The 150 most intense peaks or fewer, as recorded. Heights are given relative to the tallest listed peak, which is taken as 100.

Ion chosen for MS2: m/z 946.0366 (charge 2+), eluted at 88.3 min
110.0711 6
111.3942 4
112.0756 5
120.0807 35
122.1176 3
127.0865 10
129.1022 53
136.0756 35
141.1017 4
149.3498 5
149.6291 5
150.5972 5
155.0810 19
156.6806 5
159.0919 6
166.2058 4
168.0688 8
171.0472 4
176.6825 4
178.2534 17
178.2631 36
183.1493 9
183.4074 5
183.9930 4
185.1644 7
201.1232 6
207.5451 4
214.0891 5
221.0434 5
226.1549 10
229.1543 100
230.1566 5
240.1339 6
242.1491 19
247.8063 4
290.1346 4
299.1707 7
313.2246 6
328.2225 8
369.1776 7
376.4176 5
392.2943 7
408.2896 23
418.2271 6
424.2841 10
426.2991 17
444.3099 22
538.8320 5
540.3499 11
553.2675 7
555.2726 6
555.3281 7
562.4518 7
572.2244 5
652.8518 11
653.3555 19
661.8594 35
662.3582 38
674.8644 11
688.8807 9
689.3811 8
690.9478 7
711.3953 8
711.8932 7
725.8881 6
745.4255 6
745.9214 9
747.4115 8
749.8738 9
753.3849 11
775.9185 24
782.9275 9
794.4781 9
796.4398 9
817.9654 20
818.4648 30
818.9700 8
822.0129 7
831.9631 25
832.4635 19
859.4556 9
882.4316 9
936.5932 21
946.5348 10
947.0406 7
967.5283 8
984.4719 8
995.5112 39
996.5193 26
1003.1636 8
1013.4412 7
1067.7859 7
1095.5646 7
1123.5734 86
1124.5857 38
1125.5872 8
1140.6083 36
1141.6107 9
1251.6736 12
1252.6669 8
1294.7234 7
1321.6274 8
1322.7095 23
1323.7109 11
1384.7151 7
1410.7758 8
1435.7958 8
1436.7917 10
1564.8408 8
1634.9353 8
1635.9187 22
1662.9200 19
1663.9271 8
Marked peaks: y(2) at 229.1543 | b(10) at 1123.5734 | b(9) at 995.5112 | b(12)^2+i at 662.3582 | b(10)+i at 1124.5857 | b(12)^2 at 661.8594 | b(9)+i at 996.5193 | b(16)^2 at 831.9631 | b(12) at 1322.7095 | b(16) at 1662.9200 | b(16)^2+i at 832.4635 | b(2) at 155.0810 | internal-AIG at 242.1491 | b(11) at 1251.6736 | b(12)-H2O^2 at 652.8518 | b(12)+i at 1323.7109 | b(7) at 753.3849 | a(3) at 226.1549 | a(2) at 127.0865 | b(13)+i at 1436.7917 | b(8) at 882.4316 | b(16)+i at 1663.9271 | b(11)+i at 1252.6669 | b(13) at 1435.7958 | y(3) at 328.2225 | b(10)+2i at 1125.5872 | b(4) at 369.1776 | internal-KAI at 313.2246 | y(2)+i at 230.1566
Ranked matches:
#1 GPVDEVRELQKAIGAVPL | 99%
Monoisotopic mass: 1890.0575 Da
Precursor mass error: +0.6 ppm
Explained intensity: 42%
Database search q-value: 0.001
Organism: Homo sapiens
Residues the ladder does not order: G1-P2, V3-D4, E5-R7, G14-A15, P17-L18

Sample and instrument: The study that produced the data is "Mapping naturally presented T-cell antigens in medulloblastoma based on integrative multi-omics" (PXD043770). The sample derives from Homo sapiens. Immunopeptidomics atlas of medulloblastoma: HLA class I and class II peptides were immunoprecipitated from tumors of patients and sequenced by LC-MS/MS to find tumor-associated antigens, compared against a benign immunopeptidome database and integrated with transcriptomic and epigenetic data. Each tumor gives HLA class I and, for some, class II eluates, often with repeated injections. The sample: material: brain tumor tissue; clinical group: medulloblastoma; extract: HLA class II immunoprecipitation (Tü39 and L243). No protease digestion was performed before the peptides were measured. Instrument: Orbitrap Fusion Lumos, HCD.